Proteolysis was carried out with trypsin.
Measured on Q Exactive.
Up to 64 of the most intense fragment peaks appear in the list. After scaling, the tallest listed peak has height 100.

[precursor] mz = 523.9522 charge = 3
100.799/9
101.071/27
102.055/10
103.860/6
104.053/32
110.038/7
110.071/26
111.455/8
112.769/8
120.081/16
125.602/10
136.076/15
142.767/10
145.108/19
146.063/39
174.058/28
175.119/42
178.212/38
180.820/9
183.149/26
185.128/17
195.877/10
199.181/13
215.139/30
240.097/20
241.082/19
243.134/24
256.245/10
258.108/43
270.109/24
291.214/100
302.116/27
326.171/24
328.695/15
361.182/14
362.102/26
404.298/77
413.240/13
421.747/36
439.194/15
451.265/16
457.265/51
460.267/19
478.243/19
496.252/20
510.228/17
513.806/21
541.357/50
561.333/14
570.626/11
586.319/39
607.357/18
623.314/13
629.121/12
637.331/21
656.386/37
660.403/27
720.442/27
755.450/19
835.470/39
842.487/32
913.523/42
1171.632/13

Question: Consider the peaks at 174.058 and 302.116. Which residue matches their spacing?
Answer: Spacing 128.058 -> glutamine (Q), residue mass 128.059.

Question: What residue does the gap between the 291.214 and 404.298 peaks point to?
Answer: The gap comes to 113.084. The residue that fits is leucine or isoleucine (L/I), residue mass 113.084.

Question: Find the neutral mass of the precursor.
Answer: Neutral mass = 3 × (m/z − 1.00728) = 1568.835 Da.

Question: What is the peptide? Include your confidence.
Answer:
#1 (+42.01)-MQEIIASVDHIK(+144.10) [almost certain]

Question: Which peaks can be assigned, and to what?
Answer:
imm. Q: 101.071
imm. E: 102.055
imm. M: 104.053
imm. H: 110.071
tag ion: 145.108
a1: 146.063
b1: 174.058
internal IA: 185.128
internal EI-CO: 215.139
internal QE-H2O: 240.097
internal EI: 243.134
internal QE: 258.108
y1: 291.214
b2: 302.116
y4(2+): 328.695
y2: 404.298
y6(2+): 421.747
internal SVDH: 439.194
y7(2+): 457.265
y8(2+): 513.806
y3: 541.357
y4: 656.386
y5: 755.450
y6: 842.487
y7: 913.523

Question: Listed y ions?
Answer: y1, y2, y3, y4, y5, y6, y7 and y8.

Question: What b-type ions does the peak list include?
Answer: b1 and b2.

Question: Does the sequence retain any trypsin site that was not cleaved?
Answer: Zero missed sites.